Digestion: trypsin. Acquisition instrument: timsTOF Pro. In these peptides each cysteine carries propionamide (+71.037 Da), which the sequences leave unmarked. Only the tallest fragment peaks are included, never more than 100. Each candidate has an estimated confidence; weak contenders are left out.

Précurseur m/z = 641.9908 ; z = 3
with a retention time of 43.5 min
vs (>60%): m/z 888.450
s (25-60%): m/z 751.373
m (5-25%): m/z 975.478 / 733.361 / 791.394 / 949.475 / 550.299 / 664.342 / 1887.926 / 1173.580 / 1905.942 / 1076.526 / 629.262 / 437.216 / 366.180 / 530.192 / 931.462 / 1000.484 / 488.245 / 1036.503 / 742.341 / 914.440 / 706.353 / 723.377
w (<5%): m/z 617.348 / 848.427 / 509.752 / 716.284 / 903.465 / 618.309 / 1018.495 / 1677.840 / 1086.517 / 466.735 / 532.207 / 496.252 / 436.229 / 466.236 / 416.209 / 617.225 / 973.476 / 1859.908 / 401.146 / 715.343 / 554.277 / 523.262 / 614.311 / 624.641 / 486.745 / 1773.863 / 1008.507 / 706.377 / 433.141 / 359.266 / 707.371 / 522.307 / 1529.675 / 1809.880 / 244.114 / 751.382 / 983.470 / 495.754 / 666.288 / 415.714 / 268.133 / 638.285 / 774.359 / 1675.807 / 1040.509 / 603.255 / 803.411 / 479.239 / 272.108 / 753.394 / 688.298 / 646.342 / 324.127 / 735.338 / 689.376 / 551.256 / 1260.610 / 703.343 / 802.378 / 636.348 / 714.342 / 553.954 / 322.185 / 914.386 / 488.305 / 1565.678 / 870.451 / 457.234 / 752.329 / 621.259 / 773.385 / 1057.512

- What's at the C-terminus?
  Lysine, written K.

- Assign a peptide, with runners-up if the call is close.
  LDHALNSPTSPCEEVIK
Match confidence: 99%

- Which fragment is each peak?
  internal-PC 272.108, internal-HAL 322.185, internal-DHA 324.127, y(3) 359.266, b(3) 366.180, internal-PCE 401.146, b(8)-H2O^2 415.714, b(8)-NH3^2 416.209, internal-CEE 433.141, internal-HALN 436.229, b(4) 437.216, b(9)-H2O^2 466.236, b(9)-NH3^2 466.735, y(8)-H2O^2 479.239, y(8)^2 488.245, y(4) 488.305, b(10)-H2O^2 509.752, a(5) 522.307, internal-PCEE 530.192, internal-CEEV 532.207, b(5) 550.299, y(5) 617.348, internal-PCEEV 629.262, a(6) 636.348, b(6) 664.342, a(7) 723.377, b(7)-H2O 733.361, internal-PCEEVI 742.341, b(7) 751.373, y(6)-H2O 773.385, y(6)-NH3 774.359, y(6) 791.394, b(8) 848.427, y(7)-H2O 870.451, y(7) 888.450, b(9)-H2O 931.462, b(9) 949.475, y(8) 975.478, a(10) 1008.507, b(10)-H2O 1018.495, b(10) 1036.503, y(9) 1076.526, y(10) 1173.580, y(11) 1260.610, b(14) 1565.678, y(15)-H2O 1677.840

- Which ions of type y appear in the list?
  y3, y4, y5, y6, y7, y8, y9, y10 and y11.